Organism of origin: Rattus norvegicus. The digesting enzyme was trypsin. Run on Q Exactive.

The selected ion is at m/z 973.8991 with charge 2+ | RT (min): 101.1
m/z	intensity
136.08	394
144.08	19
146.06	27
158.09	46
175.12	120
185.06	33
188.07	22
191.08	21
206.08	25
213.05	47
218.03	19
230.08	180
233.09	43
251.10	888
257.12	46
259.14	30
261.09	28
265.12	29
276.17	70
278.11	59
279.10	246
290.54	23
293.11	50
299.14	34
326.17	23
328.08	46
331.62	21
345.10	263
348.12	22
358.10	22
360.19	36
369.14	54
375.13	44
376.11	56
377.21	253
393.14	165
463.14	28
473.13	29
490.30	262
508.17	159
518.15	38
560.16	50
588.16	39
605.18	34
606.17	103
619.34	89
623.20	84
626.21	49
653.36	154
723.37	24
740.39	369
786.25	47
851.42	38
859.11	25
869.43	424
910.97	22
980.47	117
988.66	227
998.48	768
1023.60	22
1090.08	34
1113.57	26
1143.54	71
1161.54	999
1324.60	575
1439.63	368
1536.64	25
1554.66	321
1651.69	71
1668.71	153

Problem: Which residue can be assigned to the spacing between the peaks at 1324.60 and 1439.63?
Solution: gap=115.03; residue=aspartate (D); residue mass=115.03

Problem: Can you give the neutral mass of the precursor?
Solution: With 1.00728 as the proton mass, (m/z − 1.00728) × 2 = 1945.784 Da.

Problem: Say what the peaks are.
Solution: 175.12 (y1+ +R); 276.17 (y2+ +T); 377.21 (y3+ +T); 490.30 (y4+ +L); 653.36 (y5+ +Y); 740.39 (y6+ +S); 869.43 (y7+ +E); 998.48 (y8+ +E); 1161.54 (y9+ +Y); 1324.60 (y10+ +Y); 1439.63 (y11+ +D); 1554.66 (y12+ +D); 1668.71 (y13+ +N); 279.10 (b2+ +DY); 393.14 (b3+ +N); 508.17 (b4+ +D); 623.20 (b5+ +D); 786.25 (b6+ +Y); 158.09 (y1-NH3+); 259.14 (y2-NH3+); 360.19 (y3-NH3+); 723.37 (y6-NH3+); 851.42 (y7-H2O+); 980.47 (y8-H2O+); 1143.54 (y9-H2O+); 1536.64 (y12-H2O+); 1651.69 (y13-NH3+); 261.09 (b2-H2O+); 375.13 (b3-H2O+); 376.11 (b3-NH3+); 605.18 (b5-H2O+); 606.17 (b5-NH3+); 251.10 (a2+); 230.08 (ND internal); 265.12 (YE-CO internal); 278.11 (YN internal); 293.11 (YE internal); 345.10 (NDD internal); 136.08 (imm(Y))

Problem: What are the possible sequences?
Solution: DYNDDYYEESYLTTR [near certain, 99%]

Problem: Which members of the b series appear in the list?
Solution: b2, b3, b4, b5 and b6.

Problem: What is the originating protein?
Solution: Emerin (Emd, Q63190), residues 90 to 104.